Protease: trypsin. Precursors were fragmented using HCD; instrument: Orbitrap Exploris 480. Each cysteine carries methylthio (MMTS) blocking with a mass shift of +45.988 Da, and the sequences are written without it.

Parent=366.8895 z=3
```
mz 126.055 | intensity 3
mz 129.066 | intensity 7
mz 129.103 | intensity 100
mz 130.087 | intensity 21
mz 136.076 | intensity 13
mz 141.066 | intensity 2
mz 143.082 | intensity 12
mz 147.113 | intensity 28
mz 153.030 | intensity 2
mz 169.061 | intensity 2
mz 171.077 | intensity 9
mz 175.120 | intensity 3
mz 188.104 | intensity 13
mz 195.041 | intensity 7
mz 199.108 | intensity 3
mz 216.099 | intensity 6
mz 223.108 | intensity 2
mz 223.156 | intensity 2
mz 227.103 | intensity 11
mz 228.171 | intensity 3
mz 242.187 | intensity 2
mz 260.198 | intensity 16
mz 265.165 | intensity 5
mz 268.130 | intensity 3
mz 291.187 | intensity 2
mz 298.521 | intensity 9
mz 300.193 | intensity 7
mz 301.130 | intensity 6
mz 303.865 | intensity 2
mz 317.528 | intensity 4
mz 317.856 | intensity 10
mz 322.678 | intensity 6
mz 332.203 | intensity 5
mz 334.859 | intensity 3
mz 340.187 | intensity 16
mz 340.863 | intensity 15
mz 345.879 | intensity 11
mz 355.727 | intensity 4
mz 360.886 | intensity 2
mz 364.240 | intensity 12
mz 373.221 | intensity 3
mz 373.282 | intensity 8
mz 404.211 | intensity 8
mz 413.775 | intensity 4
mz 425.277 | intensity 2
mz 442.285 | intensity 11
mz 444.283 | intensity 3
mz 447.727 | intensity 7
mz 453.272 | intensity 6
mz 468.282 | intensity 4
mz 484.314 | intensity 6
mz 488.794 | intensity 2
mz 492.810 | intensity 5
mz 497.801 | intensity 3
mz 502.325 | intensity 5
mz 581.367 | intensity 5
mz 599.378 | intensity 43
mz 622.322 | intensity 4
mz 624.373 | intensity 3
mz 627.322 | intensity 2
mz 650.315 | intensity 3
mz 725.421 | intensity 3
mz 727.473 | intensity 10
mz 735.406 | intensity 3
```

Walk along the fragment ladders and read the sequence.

Precursor m/z 366.8895 at 3+ works out to 1097.647 Da neutral mass.

From a start of water plus a proton (19.018), the y ions read from the C-terminal end:
y1 147.113: +128.095 = K
y2 260.198: +113.085 = L/I
y3 373.282: +113.084 = L/I
y4 502.325: +129.043 = E
y5 599.378: +97.053 = P
y6 727.473: +128.095 = K
From the last y ion up to MH+: 371.18 = a gap, not read here

Partial sequence: {371.18}KPELLK. Any L could be I.

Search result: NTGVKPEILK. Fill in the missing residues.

Gap 371.18 -> NTGV (371.180)
Peptide mass: 1097.644 Da (calculated).

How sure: almost certain
Annotation:
  129.103 y1-H2O+
  599.378 y5+
  147.113 y1+
  130.087 y1-NH3+
  260.198 y2+
  340.187 int PEI
  188.104 a2+
  364.240 y6++
  442.285 y8++
  727.473 y6+
  373.282 y3+
  300.193 y5++
  216.099 b2+
  453.272 int PEIL
  484.314 y4-H2O+
  581.367 y5-H2O+
  502.325 y4+
  492.810 y9++
  355.727 y6-NH3++
  468.282 int KPEI
  413.775 y7++
  242.187 y2-H2O+
  360.886 parent-H2O+++
  291.187 y5-H2O++